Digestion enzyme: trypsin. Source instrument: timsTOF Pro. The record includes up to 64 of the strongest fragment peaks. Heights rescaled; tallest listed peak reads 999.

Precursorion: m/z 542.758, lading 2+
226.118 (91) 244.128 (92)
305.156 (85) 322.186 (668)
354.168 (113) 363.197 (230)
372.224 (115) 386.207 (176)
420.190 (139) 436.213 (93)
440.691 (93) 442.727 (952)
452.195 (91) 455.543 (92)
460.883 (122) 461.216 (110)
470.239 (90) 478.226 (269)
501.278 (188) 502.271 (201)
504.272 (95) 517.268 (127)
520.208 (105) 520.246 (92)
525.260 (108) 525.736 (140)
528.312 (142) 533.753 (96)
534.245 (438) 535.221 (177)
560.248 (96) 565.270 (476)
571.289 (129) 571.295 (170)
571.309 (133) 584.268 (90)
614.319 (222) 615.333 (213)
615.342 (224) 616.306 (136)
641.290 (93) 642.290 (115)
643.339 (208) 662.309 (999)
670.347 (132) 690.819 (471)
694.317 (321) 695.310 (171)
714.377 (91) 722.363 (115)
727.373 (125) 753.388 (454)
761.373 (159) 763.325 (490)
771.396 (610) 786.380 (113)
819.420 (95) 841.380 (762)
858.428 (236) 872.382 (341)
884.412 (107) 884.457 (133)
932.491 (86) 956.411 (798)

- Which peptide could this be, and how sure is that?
  KDFEQDFR (99%)

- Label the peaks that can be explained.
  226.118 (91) [b2-H2O] 244.128 (92) [b2]
305.156 (85) [y2-NH3] 322.186 (668) [y2]
354.168 (113) [unknown] 363.197 (230) [a3]
372.224 (115) [unknown] 386.207 (176) [unknown]
420.190 (139) [y3-NH3] 436.213 (93) [unknown]
440.691 (93) [unknown] 442.727 (952) [unknown]
452.195 (91) [unknown] 455.543 (92) [unknown]
460.883 (122) [unknown] 461.216 (110) [unknown]
470.239 (90) [unknown] 478.226 (269) [unknown]
501.278 (188) [unknown] 502.271 (201) [unknown]
504.272 (95) [unknown] 517.268 (127) [unknown]
520.208 (105) [unknown] 520.246 (92) [b4]
525.260 (108) [unknown] 525.736 (140) [unknown]
528.312 (142) [unknown] 533.753 (96) [precursor-H2O²⁺]
534.245 (438) [precursor-NH3²⁺] 535.221 (177) [unknown]
560.248 (96) [unknown] 565.270 (476) [y4]
571.289 (129) [unknown] 571.295 (170) [unknown]
571.309 (133) [unknown] 584.268 (90) [unknown]
614.319 (222) [unknown] 615.333 (213) [unknown]
615.342 (224) [unknown] 616.306 (136) [unknown]
641.290 (93) [unknown] 642.290 (115) [unknown]
643.339 (208) [unknown] 662.309 (999) [unknown]
670.347 (132) [unknown] 690.819 (471) [unknown]
694.317 (321) [y5] 695.310 (171) [unknown]
714.377 (91) [unknown] 722.363 (115) [unknown]
727.373 (125) [unknown] 753.388 (454) [unknown]
761.373 (159) [unknown] 763.325 (490) [b6]
771.396 (610) [unknown] 786.380 (113) [unknown]
819.420 (95) [unknown] 841.380 (762) [y6]
858.428 (236) [unknown] 872.382 (341) [unknown]
884.412 (107) [unknown] 884.457 (133) [unknown]
932.491 (86) [unknown] 956.411 (798) [y7]